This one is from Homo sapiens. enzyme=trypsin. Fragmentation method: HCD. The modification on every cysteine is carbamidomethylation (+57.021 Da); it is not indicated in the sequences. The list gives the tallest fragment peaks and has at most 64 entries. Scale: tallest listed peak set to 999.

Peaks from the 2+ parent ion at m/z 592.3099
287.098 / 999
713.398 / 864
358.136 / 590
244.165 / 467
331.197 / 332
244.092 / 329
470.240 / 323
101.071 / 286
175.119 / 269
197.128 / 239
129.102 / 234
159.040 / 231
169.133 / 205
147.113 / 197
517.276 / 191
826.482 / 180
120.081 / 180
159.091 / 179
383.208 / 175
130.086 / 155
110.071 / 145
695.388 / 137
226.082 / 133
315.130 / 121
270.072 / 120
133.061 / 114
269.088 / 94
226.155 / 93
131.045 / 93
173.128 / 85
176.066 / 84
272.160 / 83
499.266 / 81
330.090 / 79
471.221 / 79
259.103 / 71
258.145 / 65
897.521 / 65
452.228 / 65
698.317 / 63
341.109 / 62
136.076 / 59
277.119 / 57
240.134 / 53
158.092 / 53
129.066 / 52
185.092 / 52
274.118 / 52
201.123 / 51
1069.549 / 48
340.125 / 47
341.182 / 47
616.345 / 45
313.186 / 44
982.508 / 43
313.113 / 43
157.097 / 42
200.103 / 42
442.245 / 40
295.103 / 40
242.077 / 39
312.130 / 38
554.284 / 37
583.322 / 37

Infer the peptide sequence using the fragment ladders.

Precursor (2+) at m/z 592.3099: neutral mass 1182.605 Da.

y fragments, read from the C-terminus, starting with one water and one proton (19.018):
y1 147.113: +128.095 = K
y2 244.165: +97.052 = P
y3 331.197: +87.032 = S
y4 517.276: +186.079 = W
y5 616.345: +99.069 = V
y6 713.398: +97.053 = P
y7 826.482: +113.084 = L/I
y8 897.521: +71.039 = A
Subtract the last y ion from the whole peptide (MH+): 286.09 = unidentified residues

b series, reading in from the N-terminus, initial value a proton (1.007):
b1 159.040: +158.033 = D with the terminal +43.01
b2 287.098: +128.058 = Q
b3 358.136: +71.038 = A
b4 471.221: +113.085 = L/I

Assigned peptide [+43.0058]-DQALPVWSPK, theoretical mass 1182.603 Da. The masses do not tell L from I, so that choice is not read from the ladders.

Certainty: confident, 99%
Marked peaks: imm(Q) (101.071), y1-H2O (129.102), y1-NH3 (130.086), a1 (131.045), y1 (147.113), int(SP-CO) (157.097), b1 (159.040), imm(W) (159.091), int(PV-CO) (169.133), int(SP) (185.092), int(PV) (197.128), int(QA) (200.103), y2-H2O (226.155), y2 (244.165), a2 (259.103), b2-H2O (269.088), b2-NH3 (270.072), int(WS) (274.118), b2 (287.098), y3-H2O (313.186), y3 (331.197), b3-H2O (340.125), b3-NH3 (341.109), b3 (358.136), int(PVW) (383.208), int(PVWS) (470.240), b4 (471.221), y4-H2O (499.266), y4 (517.276), y5 (616.345), y6-H2O (695.388), y6 (713.398), y7 (826.482), y8 (897.521)